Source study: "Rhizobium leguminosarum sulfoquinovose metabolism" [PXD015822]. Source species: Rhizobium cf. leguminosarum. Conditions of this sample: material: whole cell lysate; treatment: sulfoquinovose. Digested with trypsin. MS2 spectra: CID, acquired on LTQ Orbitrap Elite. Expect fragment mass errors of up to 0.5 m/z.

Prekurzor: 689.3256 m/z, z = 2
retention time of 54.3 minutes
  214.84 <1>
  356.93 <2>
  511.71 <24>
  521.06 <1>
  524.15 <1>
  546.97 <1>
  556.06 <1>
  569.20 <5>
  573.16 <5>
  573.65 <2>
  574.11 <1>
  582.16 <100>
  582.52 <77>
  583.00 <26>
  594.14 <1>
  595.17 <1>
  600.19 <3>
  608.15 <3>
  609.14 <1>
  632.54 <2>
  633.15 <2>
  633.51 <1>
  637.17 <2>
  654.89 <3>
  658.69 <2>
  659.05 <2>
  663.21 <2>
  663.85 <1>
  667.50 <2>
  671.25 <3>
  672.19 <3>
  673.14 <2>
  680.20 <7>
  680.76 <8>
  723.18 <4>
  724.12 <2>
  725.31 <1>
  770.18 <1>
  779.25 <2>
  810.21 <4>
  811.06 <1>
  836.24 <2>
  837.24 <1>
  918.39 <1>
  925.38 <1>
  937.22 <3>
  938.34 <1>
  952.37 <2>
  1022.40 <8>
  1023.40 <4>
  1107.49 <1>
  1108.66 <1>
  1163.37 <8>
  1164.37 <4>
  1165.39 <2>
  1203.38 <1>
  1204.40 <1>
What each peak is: 608.15 (y4); 723.18 (y5); 937.22 (y7); 1163.37 (y9); 582.16 (y9 2+); 633.15 (y10 2+); 573.16 (y9-H2O 2+); 680.20 (precursor-H2O 2+); 609.14 (y4 M+1); 724.12 (y5 M+1); 938.34 (y7 M+1); 1164.37 (y9 M+1)
Putative peptide: ITPETIDSWC[Carbamidomethyl]R
Probability: 0.99
Modifications: carbamidomethylation on C10 | Formula: C59H92N16O20S | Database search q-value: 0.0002 | Measured neutral mass: 1376.637 Da | Order taken from the database: P3-E4, T5-I6, S8-R11